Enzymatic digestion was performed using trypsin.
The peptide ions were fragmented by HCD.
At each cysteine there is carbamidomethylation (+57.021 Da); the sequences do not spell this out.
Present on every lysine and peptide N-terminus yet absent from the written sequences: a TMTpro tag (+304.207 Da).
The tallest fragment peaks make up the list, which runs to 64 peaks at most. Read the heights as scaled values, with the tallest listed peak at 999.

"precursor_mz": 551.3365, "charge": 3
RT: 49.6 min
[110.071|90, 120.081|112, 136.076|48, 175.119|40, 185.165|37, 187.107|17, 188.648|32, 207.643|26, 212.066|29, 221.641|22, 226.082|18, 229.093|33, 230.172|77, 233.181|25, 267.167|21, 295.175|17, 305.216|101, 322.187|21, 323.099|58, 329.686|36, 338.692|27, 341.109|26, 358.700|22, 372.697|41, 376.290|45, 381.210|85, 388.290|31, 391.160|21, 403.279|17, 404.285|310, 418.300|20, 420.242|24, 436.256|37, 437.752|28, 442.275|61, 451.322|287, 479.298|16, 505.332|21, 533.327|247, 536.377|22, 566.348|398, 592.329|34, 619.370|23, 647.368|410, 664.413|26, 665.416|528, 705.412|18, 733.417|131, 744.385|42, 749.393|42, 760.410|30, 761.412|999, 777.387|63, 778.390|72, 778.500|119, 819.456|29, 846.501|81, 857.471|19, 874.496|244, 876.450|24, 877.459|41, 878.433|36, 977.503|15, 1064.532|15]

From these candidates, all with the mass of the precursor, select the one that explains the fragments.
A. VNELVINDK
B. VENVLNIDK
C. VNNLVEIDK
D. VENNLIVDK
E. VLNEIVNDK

VENNLIVDK (D). b and y ions that find a matching peak: 4 for A, 5 for B, 3 for C, 9 for D and 3 for E.

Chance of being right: 99%
Annotated peaks: b4 761.412, y3 665.416, b3 647.368, y2 566.348, b1 404.285, y1 451.322, b2 533.327, b5 874.496, a4 733.417, y4 778.500, tag ion 305.216, a5 846.501, a1 376.290, b4-NH3 744.385, internal NN 229.093, a3 619.370, a2 505.332, b5-NH3 857.471